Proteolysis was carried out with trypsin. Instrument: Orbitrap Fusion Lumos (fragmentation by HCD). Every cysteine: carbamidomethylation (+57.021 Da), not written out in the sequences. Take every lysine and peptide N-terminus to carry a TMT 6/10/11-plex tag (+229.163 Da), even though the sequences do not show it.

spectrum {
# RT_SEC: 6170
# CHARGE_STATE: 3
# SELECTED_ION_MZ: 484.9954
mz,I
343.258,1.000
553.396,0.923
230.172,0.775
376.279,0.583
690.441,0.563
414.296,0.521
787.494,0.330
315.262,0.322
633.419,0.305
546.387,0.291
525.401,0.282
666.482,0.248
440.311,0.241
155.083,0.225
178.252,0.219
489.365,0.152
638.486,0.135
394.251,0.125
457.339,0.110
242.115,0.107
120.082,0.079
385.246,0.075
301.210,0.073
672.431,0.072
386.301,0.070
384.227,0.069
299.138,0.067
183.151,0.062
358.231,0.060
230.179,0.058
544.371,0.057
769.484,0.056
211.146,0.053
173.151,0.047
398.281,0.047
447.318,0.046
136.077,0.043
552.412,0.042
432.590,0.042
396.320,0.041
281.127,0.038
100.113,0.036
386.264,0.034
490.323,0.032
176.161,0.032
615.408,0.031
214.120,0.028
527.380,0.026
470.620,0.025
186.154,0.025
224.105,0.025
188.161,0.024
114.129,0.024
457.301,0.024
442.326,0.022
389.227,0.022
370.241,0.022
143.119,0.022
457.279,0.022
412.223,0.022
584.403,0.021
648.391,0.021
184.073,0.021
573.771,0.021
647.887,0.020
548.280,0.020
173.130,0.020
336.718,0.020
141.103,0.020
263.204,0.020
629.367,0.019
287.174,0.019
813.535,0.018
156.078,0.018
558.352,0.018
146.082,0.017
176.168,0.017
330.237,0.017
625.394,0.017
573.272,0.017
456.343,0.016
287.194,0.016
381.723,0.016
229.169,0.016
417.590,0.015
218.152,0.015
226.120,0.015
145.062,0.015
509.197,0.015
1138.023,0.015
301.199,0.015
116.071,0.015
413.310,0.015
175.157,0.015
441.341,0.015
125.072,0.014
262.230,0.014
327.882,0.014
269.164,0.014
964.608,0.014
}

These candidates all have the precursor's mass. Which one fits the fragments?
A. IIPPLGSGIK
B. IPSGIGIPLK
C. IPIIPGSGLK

C = IPIIPGSGLK. Matched b and y fragment ions: 9 for A, 5 for B and 12 for C.

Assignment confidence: very strong, 99%
Fragment ions:
| m/z | ion |
|---|---|
| 376.279 | y1 |
| 489.365 | y2 |
| 546.387 | y3 |
| 633.419 | y4 |
| 690.441 | y5 |
| 787.494 | y6 |
| 394.251 | y6^2 |
| 343.258 | b1 |
| 440.311 | b2 |
| 553.396 | b3 |
| 666.482 | b4 |
| 964.608 | b8 |
| 615.408 | y4-18 |
| 672.431 | y5-18 |
| 336.718 | y5-18^2 |
| 769.484 | y6-18 |
| 385.246 | y6-18^2 |
| 315.262 | a1 |
| 525.401 | a3 |
| 638.486 | a4 |
| 145.062 | int. GS |
| 155.083 | int. PG |
| 183.151 | int. PI-28 |
| 211.146 | int. PI |
| 224.105 | int. PGS-18 |
| 242.115 | int. PGS |
| 299.138 | int. PGSG |
| 412.223 | int. PGSGL |
| 230.172 | cleaved tag |